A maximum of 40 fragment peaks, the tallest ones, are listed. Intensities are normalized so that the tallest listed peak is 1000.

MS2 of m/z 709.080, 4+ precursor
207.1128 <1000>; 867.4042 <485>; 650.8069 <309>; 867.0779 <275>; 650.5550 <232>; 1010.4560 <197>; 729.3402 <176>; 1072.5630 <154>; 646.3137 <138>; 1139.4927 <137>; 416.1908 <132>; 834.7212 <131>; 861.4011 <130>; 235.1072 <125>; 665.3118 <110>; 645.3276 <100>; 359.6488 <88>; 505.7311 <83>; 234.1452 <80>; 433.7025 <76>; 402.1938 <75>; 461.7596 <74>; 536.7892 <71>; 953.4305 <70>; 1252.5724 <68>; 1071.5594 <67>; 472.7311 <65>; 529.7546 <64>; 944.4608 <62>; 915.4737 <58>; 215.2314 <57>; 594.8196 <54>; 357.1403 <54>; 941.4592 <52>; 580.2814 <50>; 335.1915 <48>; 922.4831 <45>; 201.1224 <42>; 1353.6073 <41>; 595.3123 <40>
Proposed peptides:
- SFPSGDHSHLLNTSTLEGSHGSSYTSK (90%)
Mods: none
Chemical formula: C120H181N35O45
Share of listed intensity explained: 68%
Backbone bonds with an ion: 12 of 26
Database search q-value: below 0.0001
Ion assignments: 207.1128 (a(2)), 867.4042 (b(25)(3+)), 650.8069 (y(25)(4+) isotope), 867.0779 (y(25)(3+)), 650.5550 (y(25)(4+)), 1010.4560 (y(10)), 729.3402 (y(7)), 1139.4927 (y(11)), 834.7212 (y(24)(3+)), 235.1072 (b(2)), 505.7311 (y(10)(2+)), 234.1452 (y(2)), 433.7025 (y(8)(2+)), 953.4305 (y(9)), 1252.5724 (y(12)), 357.1403 (internal PSGD), 941.4592 (y(18)(2+)), 335.1915 (y(3)), 1353.6073 (y(13))

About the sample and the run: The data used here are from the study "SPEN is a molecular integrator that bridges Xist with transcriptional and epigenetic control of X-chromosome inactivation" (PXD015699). Sample species: Mus musculus. Recorded for this sample: material: nuclear extract; extract: GFP-trap immunoprecipitate. The peptides result from digestion with trypsin. Acquired on Q Exactive HF-X with HCD.